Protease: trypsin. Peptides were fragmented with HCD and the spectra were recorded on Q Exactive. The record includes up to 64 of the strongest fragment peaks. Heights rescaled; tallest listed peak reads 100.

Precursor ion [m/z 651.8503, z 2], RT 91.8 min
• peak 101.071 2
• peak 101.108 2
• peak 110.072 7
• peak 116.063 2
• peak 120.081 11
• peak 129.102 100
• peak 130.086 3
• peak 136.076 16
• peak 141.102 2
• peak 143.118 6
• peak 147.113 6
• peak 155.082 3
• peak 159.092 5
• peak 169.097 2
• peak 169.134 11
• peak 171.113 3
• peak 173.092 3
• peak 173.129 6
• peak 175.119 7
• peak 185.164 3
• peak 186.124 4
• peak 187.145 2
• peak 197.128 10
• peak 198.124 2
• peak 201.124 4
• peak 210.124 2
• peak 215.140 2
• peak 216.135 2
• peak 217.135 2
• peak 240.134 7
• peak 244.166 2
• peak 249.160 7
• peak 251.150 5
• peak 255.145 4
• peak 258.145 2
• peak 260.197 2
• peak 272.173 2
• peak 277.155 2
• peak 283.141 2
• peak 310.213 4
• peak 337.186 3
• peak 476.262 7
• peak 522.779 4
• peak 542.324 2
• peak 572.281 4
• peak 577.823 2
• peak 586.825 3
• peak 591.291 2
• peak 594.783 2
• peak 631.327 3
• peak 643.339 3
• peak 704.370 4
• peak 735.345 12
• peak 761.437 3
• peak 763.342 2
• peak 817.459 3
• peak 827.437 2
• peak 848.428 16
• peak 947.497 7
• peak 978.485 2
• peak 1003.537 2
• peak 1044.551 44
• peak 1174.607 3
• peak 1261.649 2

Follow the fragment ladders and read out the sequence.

With m/z 651.8503 and charge 2+, the precursor has a neutral mass of 1301.686 Da.

In the y series, reading runs from the C-terminus and begins at water plus a proton (19.018):
y1 175.119: +156.101 = R
y2 272.173: +97.054 = P
y4 476.262: +204.089 = a gap (could be F + G, in either order)
y5 591.291: +115.029 = D
y6 704.370: +113.079 = L/I
y7 817.459: +113.089 = L/I
y8 1003.537: +186.078 = W
y10 1174.607: +171.070 = a gap (could be G + N, in either order)
Final y -> MH+: 128.09 = K

b-ion ladder, read starting at the N-terminus, from a single proton (1.007):
b2 186.124: +185.117 = a gap (could be G + K, in either order)
b(n) 827.437: +641.313 = an unread stretch

Across the two ladders, b 186.124 to the complement of y 1174.607: 57.03 = G
Across the two ladders, b 186.124 to the complement of y 1003.537: 114.04 = N

Together the steps give KGNWLLD<204.089>PR, with each open stretch written as its mass. L is written for L/I.

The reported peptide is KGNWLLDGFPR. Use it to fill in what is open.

The gap of 204.089 is GF, calculated 204.090.
Whole peptide: calculated 1301.688 Da, measured 1301.686.

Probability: 0.99
Marked peaks:
175.119: y1
272.173: y2
476.262: y4
591.291: y5
704.370: y6
817.459: y7
1003.537: y8
1174.607: y10
186.124: b2
827.437: b7
255.145: y2-NH3
169.097: b2-NH3
283.141: b3-NH3
101.108: a1
643.339: p-NH3(2+)
120.081: immonium F
159.092: immonium W